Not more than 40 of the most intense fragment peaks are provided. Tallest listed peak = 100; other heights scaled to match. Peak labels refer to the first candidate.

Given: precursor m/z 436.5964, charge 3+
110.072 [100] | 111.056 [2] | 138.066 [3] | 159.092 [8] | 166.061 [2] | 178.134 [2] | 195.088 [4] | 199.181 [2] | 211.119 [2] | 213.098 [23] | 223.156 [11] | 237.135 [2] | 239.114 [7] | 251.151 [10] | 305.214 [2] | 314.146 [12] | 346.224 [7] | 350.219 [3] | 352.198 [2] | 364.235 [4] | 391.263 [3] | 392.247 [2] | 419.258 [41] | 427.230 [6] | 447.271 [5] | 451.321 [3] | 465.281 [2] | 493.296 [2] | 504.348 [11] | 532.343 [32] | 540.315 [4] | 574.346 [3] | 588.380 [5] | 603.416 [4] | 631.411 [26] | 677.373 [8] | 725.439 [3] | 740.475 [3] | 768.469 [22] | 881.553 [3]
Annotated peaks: 213.10: y2, 314.15: y3, 427.23: y4, 540.32: y5, 677.37: y6, 419.26: b1, 532.34: b2, 631.41: b3, 768.47: b4, 881.55: b5, 195.09: y2-H2O, 391.26: a1, 504.35: a2, 603.42: a3, 740.48: a4, 211.12: int TH-CO, 223.16: int HI-CO, 237.14: int VH, 239.11: int TH, 251.15: int HI, 350.22: int LVH, 352.20: int ITH, 364.24: int HII, 465.28: int HIIT, 110.07: immonium H, 305.21: cleaved tag
First choice: (+304.21)-NLVHIITHG
P(correct): 99%
Modified residues: a TMTpro tag on the N-terminus | Formula: C53[13C]7H99N15[15N]2O15 | Calculated monoisotopic mass: 1306.7682 Da | Mass error: -0.6 ppm | Intensity explained: 88% | Backbone bonds with an ion: 7 of 8 | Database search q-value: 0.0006 | Taxon: Homo sapiens | Neutral mass: 1306.767 Da | Termini: one end was not made by the enzyme

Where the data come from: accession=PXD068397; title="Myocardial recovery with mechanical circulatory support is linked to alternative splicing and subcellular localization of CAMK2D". The biological source of the sample is Homo sapiens. Digested with trypsin. Instrument of acquisition: Q Exactive HF-X. The software merged each recognised isotope cluster into one peak at charge 1.